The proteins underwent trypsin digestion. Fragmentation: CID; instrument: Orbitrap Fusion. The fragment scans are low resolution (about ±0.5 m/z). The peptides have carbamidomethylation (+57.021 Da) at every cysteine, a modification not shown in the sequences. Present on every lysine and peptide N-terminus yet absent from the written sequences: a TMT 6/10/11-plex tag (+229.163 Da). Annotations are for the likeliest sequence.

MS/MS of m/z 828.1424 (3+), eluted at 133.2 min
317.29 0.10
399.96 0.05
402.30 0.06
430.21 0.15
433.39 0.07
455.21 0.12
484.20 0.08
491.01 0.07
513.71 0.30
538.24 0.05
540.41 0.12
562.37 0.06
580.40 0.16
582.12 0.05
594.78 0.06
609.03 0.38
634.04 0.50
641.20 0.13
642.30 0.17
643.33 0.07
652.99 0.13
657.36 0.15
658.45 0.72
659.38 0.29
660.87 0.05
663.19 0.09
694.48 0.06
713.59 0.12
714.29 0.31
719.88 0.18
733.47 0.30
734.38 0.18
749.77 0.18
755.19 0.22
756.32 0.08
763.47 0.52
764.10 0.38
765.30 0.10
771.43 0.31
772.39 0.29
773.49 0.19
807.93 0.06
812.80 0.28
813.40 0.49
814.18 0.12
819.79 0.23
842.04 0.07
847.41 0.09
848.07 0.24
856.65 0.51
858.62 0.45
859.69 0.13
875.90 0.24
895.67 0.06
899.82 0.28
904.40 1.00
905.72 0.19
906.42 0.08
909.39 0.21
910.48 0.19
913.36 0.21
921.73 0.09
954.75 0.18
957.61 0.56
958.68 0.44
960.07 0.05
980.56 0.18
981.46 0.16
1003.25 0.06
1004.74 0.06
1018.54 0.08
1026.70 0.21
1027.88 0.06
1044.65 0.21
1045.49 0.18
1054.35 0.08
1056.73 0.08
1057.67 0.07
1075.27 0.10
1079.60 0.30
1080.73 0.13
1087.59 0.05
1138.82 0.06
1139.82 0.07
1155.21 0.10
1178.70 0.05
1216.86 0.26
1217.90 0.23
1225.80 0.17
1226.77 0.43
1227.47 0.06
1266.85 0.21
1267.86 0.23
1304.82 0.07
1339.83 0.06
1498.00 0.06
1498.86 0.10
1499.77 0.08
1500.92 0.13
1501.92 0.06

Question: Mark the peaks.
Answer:
  658.45 y(5)+
  771.43 y(6)+ +L
  858.62 y(7)+ +S
  957.61 y(8)+ +V
  1056.73 y(9)+ +V
  1266.85 y(11)+ +PL
  634.04 y(11)++
  875.90 y(16)++
  733.47 b(5)+
  1087.59 b(9)+
  1216.86 b(10)+ +E
  609.03 b(10)++
  657.36 b(11)++ +P
  714.29 b(12)++ +L
  763.47 b(13)++ +V
  813.40 b(14)++ +V
  856.65 b(15)++ +S
  913.36 b(16)++ +L
  1018.54 b(18)++ +PL
  430.21 y(3)-H2O+ or y(7)++
  659.38 y(5)+ M+1
  734.38 b(5)+ M+1
  859.69 y(7)+ M+1
  1057.67 y(9)+ M+1
  1217.90 b(10)+ M+1

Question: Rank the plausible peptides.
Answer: HPVAVPGEAEPLVVSLPLLCR [confident, 99%]

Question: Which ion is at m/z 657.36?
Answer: The m/z 657.36 peak is b(11)++, meaning the first 11 residues (HPVAVPGEAEP), charge 2+.

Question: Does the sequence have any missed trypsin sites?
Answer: Zero missed sites.

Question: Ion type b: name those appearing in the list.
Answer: b5, b9, b10, b11, b12, b13, b14, b15, b16 and b18.